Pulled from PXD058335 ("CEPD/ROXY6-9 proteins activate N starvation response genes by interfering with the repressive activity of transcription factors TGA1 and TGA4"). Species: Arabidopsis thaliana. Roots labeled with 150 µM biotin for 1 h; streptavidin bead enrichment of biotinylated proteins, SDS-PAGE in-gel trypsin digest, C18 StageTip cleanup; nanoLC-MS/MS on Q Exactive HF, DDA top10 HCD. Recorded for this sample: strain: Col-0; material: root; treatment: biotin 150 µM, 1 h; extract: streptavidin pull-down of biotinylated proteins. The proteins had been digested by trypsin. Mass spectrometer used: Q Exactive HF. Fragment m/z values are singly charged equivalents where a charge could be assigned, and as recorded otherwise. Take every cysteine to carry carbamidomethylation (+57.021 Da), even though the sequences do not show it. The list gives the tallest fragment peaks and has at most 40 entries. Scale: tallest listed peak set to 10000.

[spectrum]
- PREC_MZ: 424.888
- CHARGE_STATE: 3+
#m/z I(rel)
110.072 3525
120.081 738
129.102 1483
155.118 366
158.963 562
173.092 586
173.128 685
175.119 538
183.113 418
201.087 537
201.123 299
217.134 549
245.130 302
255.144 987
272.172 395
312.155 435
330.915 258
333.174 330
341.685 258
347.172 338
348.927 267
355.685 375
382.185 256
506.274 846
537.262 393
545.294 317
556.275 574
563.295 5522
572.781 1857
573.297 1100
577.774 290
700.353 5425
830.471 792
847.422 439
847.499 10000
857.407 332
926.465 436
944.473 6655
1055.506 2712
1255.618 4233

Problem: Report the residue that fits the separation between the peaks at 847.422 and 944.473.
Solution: The spacing comes out at 97.051. That corresponds to proline (P), residue mass 97.053.

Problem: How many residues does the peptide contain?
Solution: The peptide is 11 residues long.

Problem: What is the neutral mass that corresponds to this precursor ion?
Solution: With 1.00728 as the proton mass, (m/z − 1.00728) × 3 = 1271.642 Da.

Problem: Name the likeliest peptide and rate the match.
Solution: KAEPFHGSFPR
How sure: 99%

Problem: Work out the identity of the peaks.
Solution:
* 175.12 = y1
* 272.17 = y2
* 506.27 = y4
* 563.30 = y5
* 700.35 = y6
* 847.42 = y7
* 944.47 = y8
* 537.26 = y9^2
* 572.78 = y10^2
* 573.30 = b5
* 355.69 = b6^2
* 255.14 = y2-NH3
* 245.13 = y4-NH3^2
* 926.47 = y8-H2O
* 1055.51 = y9-H2O
* 183.11 = b2-NH3
* 312.16 = b3-NH3
* 556.28 = b5-NH3
* 347.17 = b6-NH3^2
* 173.09 = int(AE-CO)
* 201.09 = int(AE)
* 382.19 = int(PFH)
* 110.07 = imm. H
* 120.08 = imm. F

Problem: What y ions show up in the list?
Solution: y1, y2, y4, y5, y6, y7, y8, y9 and y10.

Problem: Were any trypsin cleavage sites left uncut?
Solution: 1, on the C-terminal side of K1.

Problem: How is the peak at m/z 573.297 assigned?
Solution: At m/z 573.297 the ion is b5, which denotes the first 5 residues (KAEPF), charge 1+.

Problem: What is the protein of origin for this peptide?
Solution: Acetyl-CoA carboxylase 1 (ACC1, Q38970), residues 753 to 763 (not unique: other genes encoding it, 3).